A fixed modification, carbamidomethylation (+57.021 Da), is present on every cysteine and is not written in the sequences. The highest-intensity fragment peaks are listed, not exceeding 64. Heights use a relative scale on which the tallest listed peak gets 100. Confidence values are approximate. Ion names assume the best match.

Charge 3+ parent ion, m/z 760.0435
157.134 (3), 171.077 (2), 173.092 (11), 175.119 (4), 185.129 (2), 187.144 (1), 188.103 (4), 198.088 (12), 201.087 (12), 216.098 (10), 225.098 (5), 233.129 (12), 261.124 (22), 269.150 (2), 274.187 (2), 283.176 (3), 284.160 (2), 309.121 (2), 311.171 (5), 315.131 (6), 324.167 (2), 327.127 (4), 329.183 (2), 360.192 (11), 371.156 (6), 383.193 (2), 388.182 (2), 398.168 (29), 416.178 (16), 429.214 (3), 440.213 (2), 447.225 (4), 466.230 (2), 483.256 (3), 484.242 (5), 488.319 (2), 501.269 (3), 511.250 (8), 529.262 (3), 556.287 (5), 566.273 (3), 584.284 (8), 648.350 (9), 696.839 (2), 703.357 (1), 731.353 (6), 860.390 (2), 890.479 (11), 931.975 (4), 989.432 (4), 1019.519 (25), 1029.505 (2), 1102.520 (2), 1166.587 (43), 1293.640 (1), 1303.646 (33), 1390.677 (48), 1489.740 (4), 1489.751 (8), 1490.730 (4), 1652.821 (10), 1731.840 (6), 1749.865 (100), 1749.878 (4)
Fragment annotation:
y1 +R 175.119
y2 +V 274.187
y4 +TL 488.319
y5 +C 648.350
y7 +EI 890.479
y8 +E 1019.519
y9 +F 1166.587
y10 +H 1303.646
y11 +S 1390.677
y12 +V 1489.751
y13 +Y 1652.821
y14 +P 1749.865
y15(2+) +I 931.975
b2 +AE 201.087
b3 +N 315.131
b4 +T 416.178
b5 +I 529.262
y14-H2O 1731.840
b4-H2O 398.168
b5-H2O 511.250
a2 173.092
a4 388.182
a5 501.269
internal NT-CO 188.103
internal NT-H2O 198.088
internal NT 216.098
internal SH 225.098
internal PY-CO 233.129
internal PY 261.124
internal NTI-H2O 311.171
internal VSH 324.167
internal NTI 329.183
internal PYV 360.192
internal PYVS 447.225
internal PYVSH 584.284
internal PYVSHF 731.353
What it could be:
1. AENTIPYVSHFEEICTLVR - 99%
Modified residues: only the fixed ones | Precursor mass error: -0.6 ppm | Bonds covered: 15 of 18 | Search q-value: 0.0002 | Protein match: Pyruvate kinase (BJF96_g1219, A0A2J8CF38) | Protein positions: 368-386 | Organism: Verticillium dahliae

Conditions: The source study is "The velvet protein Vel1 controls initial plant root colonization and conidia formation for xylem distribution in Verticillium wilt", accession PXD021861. The specimen is from Verticillium dahliae JR2. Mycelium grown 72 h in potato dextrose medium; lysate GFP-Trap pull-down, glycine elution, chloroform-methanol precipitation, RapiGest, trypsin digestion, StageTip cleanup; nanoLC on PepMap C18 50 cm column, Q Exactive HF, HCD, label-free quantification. The protease here was trypsin. The peptides were measured on Q Exactive HF. Multiply charged fragments may be listed at their singly charged m/z, since the data were charge-deconvoluted.